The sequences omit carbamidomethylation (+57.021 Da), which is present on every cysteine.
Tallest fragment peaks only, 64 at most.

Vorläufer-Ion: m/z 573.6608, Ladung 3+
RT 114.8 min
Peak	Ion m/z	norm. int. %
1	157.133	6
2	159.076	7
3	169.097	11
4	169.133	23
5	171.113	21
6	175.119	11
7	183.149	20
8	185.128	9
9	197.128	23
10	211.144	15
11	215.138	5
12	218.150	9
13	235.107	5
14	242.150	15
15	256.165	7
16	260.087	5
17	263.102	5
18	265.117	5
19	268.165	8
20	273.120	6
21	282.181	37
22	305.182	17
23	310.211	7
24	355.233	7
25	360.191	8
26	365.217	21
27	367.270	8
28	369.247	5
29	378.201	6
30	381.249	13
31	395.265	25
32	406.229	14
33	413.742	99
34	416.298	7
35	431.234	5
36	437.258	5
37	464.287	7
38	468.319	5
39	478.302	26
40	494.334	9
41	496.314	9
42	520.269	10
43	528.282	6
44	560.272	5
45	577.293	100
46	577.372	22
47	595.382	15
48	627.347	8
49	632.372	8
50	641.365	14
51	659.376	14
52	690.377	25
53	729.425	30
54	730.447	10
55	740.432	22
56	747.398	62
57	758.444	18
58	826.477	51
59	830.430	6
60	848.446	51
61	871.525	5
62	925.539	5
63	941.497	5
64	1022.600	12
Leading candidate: VPIALTYITGIGNTSAK
Reliability: very high
Formula: C78H131N19O24
Precursor error: -0.5 ppm
Matched intensity: 60%
Observed mass: 1717.961 Da
Peaks accounted for:
- internal IA-CO, 157.133
- internal TG, 159.076
- a2, 169.133
- internal PI-CO, 183.149
- internal IA, 185.128
- b2, 197.128
- internal PI, 211.144
- internal LT, 215.138
- y2, 218.150
- internal TY, 265.117
- internal GNT, 273.120
- internal PIA, 282.181
- y3, 305.182
- b3, 310.211
- internal LTY-H2O, 360.191
- internal LTY, 378.201
- b4, 381.249
- internal PIAL, 395.265
- y4, 406.229
- b5, 494.334
- internal PIALT, 496.314
- y5, 520.269
- y6-NH3, 560.272
- y6, 577.293
- b6-H2O, 577.372
- b6, 595.382
- internal PIALTY, 659.376
- y7, 690.377
- a7, 730.447
- b7-H2O, 740.432
- y8, 747.398
- b7, 758.444
- y9-H2O, 830.430
- y9, 848.446
- b8, 871.525
Further peaks fit a co-eluting peptide: VAALLSGDVDFIAPVPPTDLKR, charge 4, m/z 574.32; its peaks: b2 171.113, y1 175.119, b3 242.150, b4 355.233, y3 416.298, b5 468.319, y5 632.372, y6 729.425, y7 826.477, y8 925.539, b10 941.497, y9 1022.600

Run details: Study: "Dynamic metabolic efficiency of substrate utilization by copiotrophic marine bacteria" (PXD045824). Species listed for the study: Alteromonas macleodii and Ruegeria pomeroyi DSS-3. Sample details: strain: DSS-3; material: cells; medium: acetate. The digest was prepared with trypsin. Instrument | Orbitrap Fusion.